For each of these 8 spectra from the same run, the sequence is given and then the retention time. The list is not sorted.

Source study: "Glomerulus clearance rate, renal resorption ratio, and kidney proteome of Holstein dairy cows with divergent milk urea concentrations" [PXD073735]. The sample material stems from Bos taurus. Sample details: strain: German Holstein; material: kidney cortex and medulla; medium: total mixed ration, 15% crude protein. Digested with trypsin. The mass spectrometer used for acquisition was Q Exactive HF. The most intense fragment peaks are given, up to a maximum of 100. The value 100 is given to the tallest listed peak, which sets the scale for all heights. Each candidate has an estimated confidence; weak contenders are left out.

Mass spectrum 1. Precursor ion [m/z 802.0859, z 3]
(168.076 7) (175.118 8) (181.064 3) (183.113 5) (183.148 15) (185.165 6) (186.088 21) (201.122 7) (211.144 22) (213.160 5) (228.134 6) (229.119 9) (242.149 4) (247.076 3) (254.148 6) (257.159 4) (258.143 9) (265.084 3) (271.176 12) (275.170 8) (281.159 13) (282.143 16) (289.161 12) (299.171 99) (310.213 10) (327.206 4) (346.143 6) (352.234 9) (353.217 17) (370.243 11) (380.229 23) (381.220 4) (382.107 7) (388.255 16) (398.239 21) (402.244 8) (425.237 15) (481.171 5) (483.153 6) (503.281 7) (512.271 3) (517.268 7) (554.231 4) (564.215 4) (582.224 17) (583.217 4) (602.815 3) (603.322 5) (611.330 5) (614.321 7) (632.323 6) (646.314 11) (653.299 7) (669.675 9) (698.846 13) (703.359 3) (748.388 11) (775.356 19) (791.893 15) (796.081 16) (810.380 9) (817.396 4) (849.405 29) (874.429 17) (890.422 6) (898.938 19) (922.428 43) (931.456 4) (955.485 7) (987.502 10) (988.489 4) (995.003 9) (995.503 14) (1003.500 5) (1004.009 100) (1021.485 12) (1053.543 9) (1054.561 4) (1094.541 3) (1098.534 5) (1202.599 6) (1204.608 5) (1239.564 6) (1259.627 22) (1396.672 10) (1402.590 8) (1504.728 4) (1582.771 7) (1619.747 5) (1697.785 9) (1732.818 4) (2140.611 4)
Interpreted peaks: 275.170 y2+, 388.255 y3+, 503.281 y4+, 632.323 y5+, 703.359 y6+, 817.396 y7+, 874.429 y8+, 987.502 y9+, 1202.599 y11+, 1259.627 y12+, 1396.672 y13+, 698.846 y13++, 748.388 y14++, 1582.771 y15+, 791.893 y15++, 1697.785 y16+, 849.405 y16++, 898.938 y17++, 955.485 y18++, 1004.009 y19++, 1053.543 y20++, 186.088 b2+, 299.171 b3+, 398.239 b4+, 257.159 y2-H2O+, 258.143 y2-NH3+, 370.243 y3-H2O+, 614.321 y5-H2O+, 1098.534 y10-NH3+, 890.422 y17-NH3++, 995.003 y19-H2O++, 995.503 y19-NH3++, 168.076 b2-H2O+, 281.159 b3-H2O+, 282.143 b3-NH3+, 380.229 b4-H2O+, 381.220 b4-NH3+, 271.176 a3+, 796.081 precursor-H2O+++, 183.148 PL-CO internal, 185.165 LV-CO internal, 201.122 DL-CO internal, 211.144 PL internal, 213.160 LV internal, 229.119 DL internal, 242.149 QL internal, 310.213 LVP internal, 425.237 PLVN[+0.9840] internal, 512.271 PLVN[+0.9840]S internal
Assignment: QGLVPLVN[+0.9840]SVHGSQLGNAEDLQK
Confidence in the match: secure, 99%
Retention time: 62.9 min

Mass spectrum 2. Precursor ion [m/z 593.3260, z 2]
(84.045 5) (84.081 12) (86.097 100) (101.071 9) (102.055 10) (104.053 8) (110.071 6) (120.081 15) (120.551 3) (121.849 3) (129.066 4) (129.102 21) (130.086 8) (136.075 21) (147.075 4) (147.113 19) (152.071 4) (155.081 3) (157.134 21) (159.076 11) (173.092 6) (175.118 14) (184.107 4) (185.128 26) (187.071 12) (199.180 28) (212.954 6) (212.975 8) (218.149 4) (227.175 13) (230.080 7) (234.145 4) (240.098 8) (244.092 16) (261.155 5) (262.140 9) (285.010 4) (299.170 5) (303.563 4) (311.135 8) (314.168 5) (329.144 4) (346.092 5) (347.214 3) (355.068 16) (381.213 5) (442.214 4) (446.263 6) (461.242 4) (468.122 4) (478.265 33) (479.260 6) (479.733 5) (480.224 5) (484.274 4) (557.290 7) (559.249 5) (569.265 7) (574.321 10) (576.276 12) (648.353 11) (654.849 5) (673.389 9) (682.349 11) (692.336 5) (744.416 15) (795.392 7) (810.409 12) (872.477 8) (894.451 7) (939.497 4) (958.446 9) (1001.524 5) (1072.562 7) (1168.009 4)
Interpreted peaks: 147.113 y1+, 262.140 y2+, 446.263 y4+, 574.321 y5+, 673.389 y6+, 744.416 y7+, 872.477 y8+, 1001.524 y9+, 1072.562 y10+, 185.128 b2+, 314.168 b3+, 129.102 y1-H2O+, 130.086 y1-NH3+, 557.290 y5-NH3+, 157.134 a2+, 299.170 QAV internal, 311.135 AEQ-H2O internal, 329.144 AEQ internal, 84.045 E-H2O immonium, 84.081 K-NH3 immonium, 86.097 L/I immonium, 101.071 Q immonium, 102.055 E immonium
Assignment: LAEQAVQAIN[+0.9840]K
Confidence in the match: probable, 95%
Retention time: 38.3 min

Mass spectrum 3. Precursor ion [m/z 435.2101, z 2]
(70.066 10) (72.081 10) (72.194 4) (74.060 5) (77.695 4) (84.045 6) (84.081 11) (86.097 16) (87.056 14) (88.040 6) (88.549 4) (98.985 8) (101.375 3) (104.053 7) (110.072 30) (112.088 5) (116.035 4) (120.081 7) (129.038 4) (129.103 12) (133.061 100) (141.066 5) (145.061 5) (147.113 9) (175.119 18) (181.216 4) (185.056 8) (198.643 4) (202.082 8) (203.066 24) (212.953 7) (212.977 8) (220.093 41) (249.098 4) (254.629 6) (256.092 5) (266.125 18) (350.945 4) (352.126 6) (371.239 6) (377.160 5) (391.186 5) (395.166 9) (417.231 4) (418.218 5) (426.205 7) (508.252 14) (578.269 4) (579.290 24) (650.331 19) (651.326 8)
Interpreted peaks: 133.061 y1+, 220.093 y2+, 266.125 b2+, 395.166 b3+, 508.252 b4+, 254.629 b4++, 579.290 b5+, 650.331 b6+, 116.035 y1-NH3+, 202.082 y2-H2O+, 203.066 y2-NH3+, 249.098 b2-NH3+, 377.160 b3-H2O+, 426.205 precursor-H2O++, 84.045 E-H2O immonium, 86.097 L/I immonium, 87.056 N immonium, 110.072 H immonium
Assignment: HQELAASN
Confidence in the match: secure, 99%
Retention time: 11.2 min

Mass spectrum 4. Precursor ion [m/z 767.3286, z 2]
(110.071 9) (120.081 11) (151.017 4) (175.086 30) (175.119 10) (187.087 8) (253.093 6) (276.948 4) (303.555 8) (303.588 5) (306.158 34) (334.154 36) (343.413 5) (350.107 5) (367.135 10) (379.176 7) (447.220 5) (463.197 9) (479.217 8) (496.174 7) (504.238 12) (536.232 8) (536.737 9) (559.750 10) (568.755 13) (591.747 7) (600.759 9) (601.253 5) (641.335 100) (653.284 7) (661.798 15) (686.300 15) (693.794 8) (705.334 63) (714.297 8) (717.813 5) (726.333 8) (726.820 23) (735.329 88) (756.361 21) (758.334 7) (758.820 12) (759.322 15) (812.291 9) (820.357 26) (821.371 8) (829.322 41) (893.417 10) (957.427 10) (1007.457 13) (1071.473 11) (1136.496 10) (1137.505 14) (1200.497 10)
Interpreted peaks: 175.119 y1+, 379.176 y3+, 705.334 y6+, 820.357 y7+, 957.427 y8+, 479.217 y8++, 1071.473 y9+, 536.232 y9++, 1200.497 y10+, 600.759 y10++, 693.794 y11++, 334.154 b2+, 463.197 b3+, 714.297 b5+, 829.322 b6+, 641.335 y6-CH4SO+, 756.361 y7-CH4SO+, 893.417 y8-CH4SO+, 1007.457 y9-CH4SO+, 504.238 y9-CH4SO++, 568.755 y10-CH4SO++, 591.747 y10-H2O++, 661.798 y11-CH4SO++, 812.291 b6-NH3+, 306.158 a2+, 686.300 a5+, 735.329 precursor-CH4SO++, 758.334 precursor-H2O++, 758.820 precursor-NH3++, 253.093 HD internal, 367.135 NHD internal, 496.174 ENHD internal, 110.071 H immonium, 120.081 F immonium, 536.737 y9++ isotope, 759.322 precursor-NH3++ isotope
Assignment: FWENHDPTQGM[+15.9949]R
Confidence in the match: secure, 98%
Retention time: 41.0 min

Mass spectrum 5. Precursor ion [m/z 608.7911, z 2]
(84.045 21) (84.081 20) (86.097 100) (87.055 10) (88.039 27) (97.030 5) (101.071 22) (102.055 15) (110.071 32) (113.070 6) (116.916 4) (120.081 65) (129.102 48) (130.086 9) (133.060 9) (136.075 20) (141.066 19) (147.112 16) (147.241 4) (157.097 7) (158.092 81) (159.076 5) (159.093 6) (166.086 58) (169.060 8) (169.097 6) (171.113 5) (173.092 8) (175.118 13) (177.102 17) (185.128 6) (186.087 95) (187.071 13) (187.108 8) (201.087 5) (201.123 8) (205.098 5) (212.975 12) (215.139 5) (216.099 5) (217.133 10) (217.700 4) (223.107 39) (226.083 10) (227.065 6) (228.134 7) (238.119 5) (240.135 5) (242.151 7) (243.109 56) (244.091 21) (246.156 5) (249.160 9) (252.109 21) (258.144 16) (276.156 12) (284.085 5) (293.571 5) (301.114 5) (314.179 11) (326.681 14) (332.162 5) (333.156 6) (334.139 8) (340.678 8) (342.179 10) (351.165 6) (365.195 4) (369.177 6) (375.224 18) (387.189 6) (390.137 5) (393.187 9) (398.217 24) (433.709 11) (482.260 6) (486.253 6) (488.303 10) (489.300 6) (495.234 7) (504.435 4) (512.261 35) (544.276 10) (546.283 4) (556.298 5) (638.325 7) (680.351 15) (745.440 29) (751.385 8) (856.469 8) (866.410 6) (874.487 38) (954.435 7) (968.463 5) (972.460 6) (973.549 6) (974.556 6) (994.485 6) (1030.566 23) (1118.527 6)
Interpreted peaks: 166.086 y1+, 223.107 y2+, 351.165 y3+, 398.217 b3+, 512.261 b4+, 680.351 b6+, 340.678 b6++, 751.385 b7+, 866.410 b8+, 433.709 b8++, 205.098 y2-H2O+, 333.156 y3-H2O+, 334.139 y3-NH3+, 495.234 b4-NH3+, 332.162 b6-NH3++, 240.135 PAA internal, 301.114 DQG internal, 365.195 LHN internal, 84.045 Q-NH3 immonium, 86.097 L/I immonium, 87.055 N immonium, 88.039 D immonium, 101.071 Q immonium, 110.071 H immonium, 120.081 F immonium
Assignment: FLHNPAADQGF
Confidence in the match: secure, 99%
Retention time: 46.5 min

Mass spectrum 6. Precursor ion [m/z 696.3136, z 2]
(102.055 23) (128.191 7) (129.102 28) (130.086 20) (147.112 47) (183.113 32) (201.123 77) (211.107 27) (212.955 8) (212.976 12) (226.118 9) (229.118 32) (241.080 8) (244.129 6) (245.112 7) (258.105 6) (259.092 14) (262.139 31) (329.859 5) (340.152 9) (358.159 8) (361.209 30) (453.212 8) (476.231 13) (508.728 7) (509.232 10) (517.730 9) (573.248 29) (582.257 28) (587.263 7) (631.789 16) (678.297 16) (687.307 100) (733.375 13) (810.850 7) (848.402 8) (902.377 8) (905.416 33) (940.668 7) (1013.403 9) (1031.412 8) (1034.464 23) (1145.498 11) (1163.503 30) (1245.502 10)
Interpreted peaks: 147.112 y1+, 262.139 y2+, 361.209 y3+, 476.231 y4+, 733.375 y6+, 848.402 y7+, 905.416 y8+, 453.212 y8++, 1034.464 y9+, 517.730 y9++, 1163.503 y10+, 582.257 y10++, 631.789 y11++, 229.118 b2+, 358.159 b3+, 1031.412 b9+, 1245.502 b11+, 129.102 y1-H2O+, 130.086 y1-NH3+, 244.129 y2-H2O+, 245.112 y2-NH3+, 587.263 y5-H2O+, 508.728 y9-H2O++, 509.232 y9-NH3++, 1145.498 y10-H2O+, 573.248 y10-H2O++, 211.107 b2-H2O+, 340.152 b3-H2O+, 1013.403 b9-H2O+, 102.055 a1+, 201.123 a2+, 687.307 precursor-H2O++, 241.080 EE-H2O internal, 259.092 EE internal
Assignment: EVEEGDKEDVDK
Confidence in the match: secure, 99%
Retention time: 24.5 min

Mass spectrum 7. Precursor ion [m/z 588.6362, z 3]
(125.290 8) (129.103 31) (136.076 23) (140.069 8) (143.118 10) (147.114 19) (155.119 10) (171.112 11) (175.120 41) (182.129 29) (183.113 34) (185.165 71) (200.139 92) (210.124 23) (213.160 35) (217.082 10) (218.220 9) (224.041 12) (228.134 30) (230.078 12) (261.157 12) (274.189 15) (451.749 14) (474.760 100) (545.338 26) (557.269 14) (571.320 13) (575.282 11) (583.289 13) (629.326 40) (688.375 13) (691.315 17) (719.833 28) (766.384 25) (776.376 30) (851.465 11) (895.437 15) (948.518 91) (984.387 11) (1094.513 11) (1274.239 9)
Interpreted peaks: 175.120 y1+, 274.189 y2+, 629.326 y5+, 766.384 y6+, 895.437 y7+, 1094.513 y9+, 583.289 y10++, 691.315 y12++, 719.833 y13++, 776.376 y14++, 213.160 b2+, 851.465 b9-H2O+, 185.165 a2+
Assignment: VILGSEAAQQ[+0.9840]HPEEVR
Confidence in the match: probable, 90%
Not ruled out: VILGSEAAQ[+0.9840]QHPEEVR [outside chance, 5%]
The peaks do not settle the modification site.
Retention time: 35.6 min

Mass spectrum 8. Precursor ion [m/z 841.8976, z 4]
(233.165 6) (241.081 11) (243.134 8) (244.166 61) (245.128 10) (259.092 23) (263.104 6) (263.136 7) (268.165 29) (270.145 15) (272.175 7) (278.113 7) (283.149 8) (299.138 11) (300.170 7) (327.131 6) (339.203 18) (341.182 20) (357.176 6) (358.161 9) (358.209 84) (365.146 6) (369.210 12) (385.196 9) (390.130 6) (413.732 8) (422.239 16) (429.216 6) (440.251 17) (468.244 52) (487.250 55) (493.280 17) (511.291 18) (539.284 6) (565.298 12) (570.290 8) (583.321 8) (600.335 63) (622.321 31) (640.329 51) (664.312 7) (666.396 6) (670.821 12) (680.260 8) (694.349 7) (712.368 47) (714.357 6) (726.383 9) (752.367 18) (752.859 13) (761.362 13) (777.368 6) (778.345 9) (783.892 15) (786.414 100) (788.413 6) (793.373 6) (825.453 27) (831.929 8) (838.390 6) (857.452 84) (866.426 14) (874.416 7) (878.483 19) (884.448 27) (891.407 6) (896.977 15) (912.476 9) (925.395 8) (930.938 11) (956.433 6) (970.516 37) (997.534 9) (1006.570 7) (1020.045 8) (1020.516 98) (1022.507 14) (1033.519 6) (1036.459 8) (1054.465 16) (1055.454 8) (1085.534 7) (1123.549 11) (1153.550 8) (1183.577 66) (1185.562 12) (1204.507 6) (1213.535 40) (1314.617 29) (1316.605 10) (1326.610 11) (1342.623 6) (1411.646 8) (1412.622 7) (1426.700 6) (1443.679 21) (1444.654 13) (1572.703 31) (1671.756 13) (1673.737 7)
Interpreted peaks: 244.166 y2+, 358.209 y3+, 487.250 y4+, 600.335 y5+, 786.414 y6+, 857.452 y7+, 1020.516 y8+, 1183.577 y9+, 1314.617 y10+, 1572.703 y12+, 270.145 b3+, 369.210 b4+, 440.251 b5+, 511.291 b6+, 640.329 b7+, 884.448 b9+, 997.534 b10+, 341.182 y3-NH3+, 385.196 y6-NH3++, 778.345 y12-NH3++, 422.239 b5-H2O+, 493.280 b6-H2O+, 622.321 b7-H2O+, 241.081 EE-H2O internal, 243.134 LE internal, 245.128 PF internal, 259.092 EE internal, 268.165 APV internal, 272.175 WL-CO internal, 278.113 NY internal, 299.138 YY-CO internal, 300.170 WL internal, 327.131 YY internal, 339.203 APVA internal, 357.176 LEN internal, 358.161 VEE internal, 365.146 SNY internal, 390.130 EEM internal, 468.244 PVAAE internal, 565.298 PVAAEP internal
Assignment: TAPVAAEPFLSGTSSNYVEEMYYAWLENPK
Confidence in the match: secure, 99%
Retention time: 84.3 min